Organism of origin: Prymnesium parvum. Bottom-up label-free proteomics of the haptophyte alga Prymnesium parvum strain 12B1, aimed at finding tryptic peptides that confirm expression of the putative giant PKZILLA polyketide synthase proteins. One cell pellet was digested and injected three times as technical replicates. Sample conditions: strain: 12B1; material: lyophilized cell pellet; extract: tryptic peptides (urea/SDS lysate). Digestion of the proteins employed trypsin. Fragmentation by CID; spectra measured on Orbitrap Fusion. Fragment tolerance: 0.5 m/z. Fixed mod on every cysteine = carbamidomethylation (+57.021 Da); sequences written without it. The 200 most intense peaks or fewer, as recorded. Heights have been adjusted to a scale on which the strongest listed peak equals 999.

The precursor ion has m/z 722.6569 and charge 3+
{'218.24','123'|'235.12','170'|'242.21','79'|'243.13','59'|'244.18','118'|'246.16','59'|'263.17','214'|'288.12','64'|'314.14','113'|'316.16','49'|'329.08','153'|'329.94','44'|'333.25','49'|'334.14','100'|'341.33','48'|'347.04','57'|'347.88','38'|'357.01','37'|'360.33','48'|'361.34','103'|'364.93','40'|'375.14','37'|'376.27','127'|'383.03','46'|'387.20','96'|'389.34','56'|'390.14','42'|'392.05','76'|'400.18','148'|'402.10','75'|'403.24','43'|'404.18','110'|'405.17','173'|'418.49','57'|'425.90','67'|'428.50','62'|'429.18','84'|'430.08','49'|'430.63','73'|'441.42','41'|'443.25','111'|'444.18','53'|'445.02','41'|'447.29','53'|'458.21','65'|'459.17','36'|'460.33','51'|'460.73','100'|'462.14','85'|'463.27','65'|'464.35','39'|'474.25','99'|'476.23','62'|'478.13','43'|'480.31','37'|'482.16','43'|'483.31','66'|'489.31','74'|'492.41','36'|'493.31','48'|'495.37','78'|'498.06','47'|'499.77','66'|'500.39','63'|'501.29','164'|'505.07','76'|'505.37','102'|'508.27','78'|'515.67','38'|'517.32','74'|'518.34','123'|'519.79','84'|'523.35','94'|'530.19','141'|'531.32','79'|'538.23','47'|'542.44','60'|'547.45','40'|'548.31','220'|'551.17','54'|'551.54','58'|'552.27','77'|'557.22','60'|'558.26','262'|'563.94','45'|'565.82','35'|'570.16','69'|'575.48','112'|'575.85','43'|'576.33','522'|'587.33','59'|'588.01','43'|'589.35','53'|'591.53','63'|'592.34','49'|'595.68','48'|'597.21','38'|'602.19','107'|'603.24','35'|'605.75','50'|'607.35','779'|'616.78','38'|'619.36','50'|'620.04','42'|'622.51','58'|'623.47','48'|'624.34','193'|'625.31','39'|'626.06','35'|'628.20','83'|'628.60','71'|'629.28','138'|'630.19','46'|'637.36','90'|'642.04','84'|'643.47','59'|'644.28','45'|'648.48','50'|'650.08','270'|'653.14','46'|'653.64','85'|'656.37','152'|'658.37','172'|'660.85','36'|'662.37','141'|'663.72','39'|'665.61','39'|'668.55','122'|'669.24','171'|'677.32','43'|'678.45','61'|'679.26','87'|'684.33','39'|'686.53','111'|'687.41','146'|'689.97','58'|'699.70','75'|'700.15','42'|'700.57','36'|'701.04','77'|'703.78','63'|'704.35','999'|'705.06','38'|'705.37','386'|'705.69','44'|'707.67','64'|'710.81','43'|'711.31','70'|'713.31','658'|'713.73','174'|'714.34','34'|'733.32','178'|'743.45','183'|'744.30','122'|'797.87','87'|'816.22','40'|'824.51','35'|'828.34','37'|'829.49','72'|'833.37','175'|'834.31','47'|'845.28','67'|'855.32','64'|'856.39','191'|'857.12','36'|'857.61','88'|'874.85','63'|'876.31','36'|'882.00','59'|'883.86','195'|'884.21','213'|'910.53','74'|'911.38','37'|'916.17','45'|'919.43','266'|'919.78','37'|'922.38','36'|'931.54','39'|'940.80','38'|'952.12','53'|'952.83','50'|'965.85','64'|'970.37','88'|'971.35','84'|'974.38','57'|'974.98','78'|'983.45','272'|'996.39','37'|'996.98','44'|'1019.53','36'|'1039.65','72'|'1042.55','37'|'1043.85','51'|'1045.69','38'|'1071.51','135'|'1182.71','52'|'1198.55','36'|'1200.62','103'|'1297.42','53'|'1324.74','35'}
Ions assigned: 246.16 = y(2) +VK; 361.34 = y(3) +D; 476.23 = y(4) +D; 669.24 = y(12)++; 733.32 = y(13)++ +E; 797.87 = y(14)++ +E; 833.37 = y(15)++ +A; 884.21 = y(16)++ +T; 919.43 = y(17)++ +A; 983.45 = y(18)++ +Q; 329.08 = b(3) +AEQ; 400.18 = b(4) +A; 501.29 = b(5) +T; 523.35 = b(10)++; 687.41 = y(6)-H2O; 607.35 = y(17)-H2O+++
Peptide call: AEQATAEETNAEESTKDDVK (confidence 99%)
PTMs: none
Calculated mass: 2164.9608 Da
Cleavages seen: 11 of 19
From protein: Uncharacterized protein (AB1Y20_022011, A0AB34JH56)
Precursor neutral mass: 2164.949 Da
Order not shown by the fragments: A1-E2, T9-N10, A11-K16, V19-K20